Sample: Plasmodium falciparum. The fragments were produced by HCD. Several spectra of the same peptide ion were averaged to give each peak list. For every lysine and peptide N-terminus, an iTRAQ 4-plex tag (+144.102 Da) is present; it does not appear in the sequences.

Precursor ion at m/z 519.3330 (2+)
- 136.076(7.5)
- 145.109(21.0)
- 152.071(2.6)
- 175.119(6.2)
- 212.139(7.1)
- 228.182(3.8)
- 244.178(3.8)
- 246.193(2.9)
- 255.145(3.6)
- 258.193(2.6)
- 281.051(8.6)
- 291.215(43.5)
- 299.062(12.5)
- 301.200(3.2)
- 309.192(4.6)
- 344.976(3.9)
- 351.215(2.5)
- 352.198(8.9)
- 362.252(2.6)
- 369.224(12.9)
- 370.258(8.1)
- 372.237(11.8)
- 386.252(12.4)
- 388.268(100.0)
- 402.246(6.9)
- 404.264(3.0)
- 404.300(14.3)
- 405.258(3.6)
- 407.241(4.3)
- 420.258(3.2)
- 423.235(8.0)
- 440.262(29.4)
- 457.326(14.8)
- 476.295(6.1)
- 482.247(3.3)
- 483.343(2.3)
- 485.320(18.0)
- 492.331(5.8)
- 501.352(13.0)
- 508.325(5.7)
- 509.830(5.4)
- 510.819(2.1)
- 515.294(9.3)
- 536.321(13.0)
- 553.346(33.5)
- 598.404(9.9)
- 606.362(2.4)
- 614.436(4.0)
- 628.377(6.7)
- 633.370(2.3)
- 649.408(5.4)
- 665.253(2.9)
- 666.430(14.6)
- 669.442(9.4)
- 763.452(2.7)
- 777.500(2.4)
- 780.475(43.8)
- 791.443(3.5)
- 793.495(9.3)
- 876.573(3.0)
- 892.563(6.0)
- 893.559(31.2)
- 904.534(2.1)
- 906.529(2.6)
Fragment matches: y1 +R = 175.119, y3 +PP = 369.224, y4 +A = 440.262, y5 +I = 553.346, y6 +L = 666.430, y7 +N = 780.475, b1 +I = 258.193, b2 +N = 372.237, b3 +L = 485.320, b4 +I = 598.404, b5 +A = 669.442, y2-NH3 = 255.145, y3-H2O = 351.215, y3-NH3 = 352.198, y4-NH3 = 423.235, y5-NH3 = 536.321, y6-NH3 = 649.408, y7-NH3 = 763.452, a3 = 457.326, precursor-NH3 2+ = 510.819, cleaved tag = 145.109
Potential peptides:
1) INLIAPPR	99%
Matched intensity: 41%; Bond coverage: 6 of 7; Order not fixed by the main ion series: none